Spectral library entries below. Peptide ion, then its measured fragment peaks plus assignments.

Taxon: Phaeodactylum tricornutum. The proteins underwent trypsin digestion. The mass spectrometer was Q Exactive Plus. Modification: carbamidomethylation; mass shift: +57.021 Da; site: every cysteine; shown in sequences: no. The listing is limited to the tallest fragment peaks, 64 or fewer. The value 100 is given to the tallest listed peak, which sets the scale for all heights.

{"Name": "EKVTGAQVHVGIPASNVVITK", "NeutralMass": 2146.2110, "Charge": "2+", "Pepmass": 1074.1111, "m_z": [1504.618,242.149,1323.581,1403.575,928.544,1217.508,356.192,1503.610,666.302,1219.683,289.095,175.118,1098.647,1574.675,1486.633,1402.563,1617.701,1334.782,1005.449,1216.505,1905.800,530.237,346.181,925.383,844.462,1049.573,1573.680,361.243,795.424,248.160,950.516,1065.607,460.314,1130.467,469.241,1266.562,402.176,170.092,568.308,1129.477,357.212,785.916,893.992,794.921,225.123,1065.094,240.132,400.127,459.264,513.212,1202.665,813.445,948.428,1201.664,1346.544,1197.712,1210.550,830.462,289.160,1209.538,1907.786,1106.598,329.182,1616.707], "h": [100,55,54,53,52,50,48,45,43,39,39,34,34,34,33,33,32,32,31,30,30,29,28,27,27,27,27,26,25,25,24,24,23,21,19,19,19,18,18,17,17,16,15,15,15,14,14,13,12,12,12,11,11,11,11,11,11,11,11,11,10,10,10,10], "ion": ["","","","","y9+","","internal-GAQV","","","b12+","","","y11+","","","","","y13+","","","","","","","b17++","b10+","","y3+","b8-H2O+","y2+","b9+","prec-NH3++","y4+","","internal-PASNV","","","","b6-H2O+","","b3+","b16-H2O++","b18++","b16++","","prec-H2O++","b2-H2O+","","","","b12-NH3+","b8+","","b12-H2O+","","y12+","","","","","","b11+","internal-VTGA",""]}
How sure: 98%

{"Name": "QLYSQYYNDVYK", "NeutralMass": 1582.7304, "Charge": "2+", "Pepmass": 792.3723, "m_z": [136.075,214.154,197.128,310.175,964.435,242.149,196.144,129.102,147.112,1179.529,801.374,224.138,1342.590,1157.485,405.212,120.081,216.097,638.315,388.184,393.137,225.097,524.271,1030.551,556.201,783.366,130.086,110.071,409.242,175.118,379.159,1075.463,223.107,129.066,492.202,765.354,251.101,225.122,387.201,329.145,361.149,233.092,766.333,230.077,169.133,141.065,1092.501,457.207,360.190,1256.561,602.293,667.236,542.223,627.276,655.270,249.158,327.133,201.122,225.117,208.071,774.379,143.117,292.163,475.221,119.048], "h": [100,53,31,29,20,20,19,19,19,18,18,18,15,12,12,12,12,11,11,11,10,10,10,10,10,9,9,9,9,8,8,7,7,7,6,6,6,5,5,5,5,5,5,5,5,5,4,4,4,4,4,4,3,3,3,3,3,3,3,3,3,3,3,3], "ion": ["immonium Y","a2+","","y2+","y7+","b2+","","y1-H2O+","y1+","y9+","y6+","b2-H2O+","y10+","b9-H2O+","b3+","","internal-SQ","y5+","b3-NH3+","internal-YND","","y4+","","internal-YYND","b6+","y1-NH3+","","y3+","","internal-YSQ","y8-NH3+","internal-YS-CO","","","b6-H2O+","internal-YS","b2-NH3+","b3-H2O+","internal-NDV","internal-YSQ-H2O","internal-YS-H2O","b6-NH3+","internal-ND","","","y8+","","","b10-H2O+","b5-H2O+","","internal-YSQY","","","","internal-YY","","","","","","y2-H2O+","b4-NH3+",""]}
How sure: 99%

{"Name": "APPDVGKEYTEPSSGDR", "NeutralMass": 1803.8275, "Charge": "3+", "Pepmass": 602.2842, "m_z": [129.102,141.101,618.281,175.118,136.075,219.148,416.295,213.086,147.112,169.096,848.370,1011.433,130.086,201.122,1140.470,818.872,143.117,186.122,204.132,309.643,747.316,185.091,201.084,215.137,234.142,1141.490,521.229,205.063,171.075,272.123,247.143,159.076,141.065,1012.448,199.107,143.081,936.416,304.163,229.118,183.113,173.128,199.071,171.112,197.128,497.270,712.838,258.148,1325.596,748.335,608.306,860.431,181.096,716.332,849.385,244.092,312.156,226.118,228.133,240.134,708.307,369.178,434.201,188.037,789.383], "h": [100,74,73,66,47,39,37,34,34,29,26,26,24,23,22,22,21,20,16,16,16,15,14,14,13,13,12,12,11,11,10,10,10,10,10,10,10,10,10,10,10,9,9,9,9,9,9,9,9,9,8,8,8,8,8,8,8,8,8,8,8,7,7,7], "ion": ["","a2+","y6+","y1+","immonium Y","","","","","b2+","y8+","y9+","","","y10+","y15++","","","","y6++","y7+","","","","","","y5+","","","internal-DVG","","","","","","","","","","","","","","","internal-PDVGK","y13++","","y12+","","","","","","","","internal-PDV","","","","","","y4+","",""]}
How sure: 99%